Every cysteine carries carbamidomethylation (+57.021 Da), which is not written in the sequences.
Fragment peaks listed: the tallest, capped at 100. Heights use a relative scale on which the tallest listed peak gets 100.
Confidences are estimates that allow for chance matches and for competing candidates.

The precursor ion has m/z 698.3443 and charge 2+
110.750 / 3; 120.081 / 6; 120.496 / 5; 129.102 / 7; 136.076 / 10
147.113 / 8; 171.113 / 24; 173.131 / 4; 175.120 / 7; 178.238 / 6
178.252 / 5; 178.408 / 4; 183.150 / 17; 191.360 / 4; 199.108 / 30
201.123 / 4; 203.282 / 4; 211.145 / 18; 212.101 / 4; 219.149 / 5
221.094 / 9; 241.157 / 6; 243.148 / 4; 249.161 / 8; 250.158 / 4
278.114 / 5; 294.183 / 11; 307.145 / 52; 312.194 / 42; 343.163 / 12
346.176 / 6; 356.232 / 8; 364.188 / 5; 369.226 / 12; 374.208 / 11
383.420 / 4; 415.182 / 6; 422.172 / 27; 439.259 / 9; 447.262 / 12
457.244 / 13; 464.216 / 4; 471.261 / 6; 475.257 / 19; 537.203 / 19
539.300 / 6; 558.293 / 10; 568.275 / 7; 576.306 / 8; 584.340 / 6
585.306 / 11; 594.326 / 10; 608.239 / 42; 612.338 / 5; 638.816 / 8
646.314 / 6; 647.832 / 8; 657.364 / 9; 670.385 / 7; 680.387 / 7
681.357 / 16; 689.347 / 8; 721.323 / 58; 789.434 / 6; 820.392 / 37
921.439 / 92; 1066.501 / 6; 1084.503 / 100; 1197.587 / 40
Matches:
1. TPLYTVLADDCK, 0.99
Monoisotopic mass: 1394.6752 Da | Explained intensity: 76% | Source protein: Argonaute protein wago-1 (wago-1, Q21770) | Species: Caenorhabditis elegans | Order taken from the database: T1-P2
Marked peaks: {"129.102": "y1-18", "136.076": "immonium Y", "147.113": "y1", "171.113": "a2", "173.131": "int(TV-28)", "183.150": "int(PL-28)", "199.108": "b2", "201.123": "int(TV)", "211.145": "int(PL)", "294.183": "b3-18", "307.145": "y2", "312.194": "b3", "346.176": "int(YTV-18)", "364.188": "int(YTV)", "374.208": "int(PLY)", "415.182": "int(LADD)", "422.172": "y3", "447.262": "a4", "457.244": "b4-18", "475.257": "b4", "537.203": "y4", "558.293": "b5-18", "576.306": "b5", "608.239": "y5", "638.816": "y11-18^2", "657.364": "b6-18", "689.347": "p-18^2", "721.323": "y6", "820.392": "y7", "921.439": "y8", "1066.501": "y9-18", "1084.503": "y9", "1197.587": "y10"}

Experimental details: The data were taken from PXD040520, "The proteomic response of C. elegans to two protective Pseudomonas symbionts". In terms of species, the sample is from Caenorhabditis elegans. The peptides result from digestion with trypsin. These are HCD spectra acquired on Orbitrap Fusion Lumos.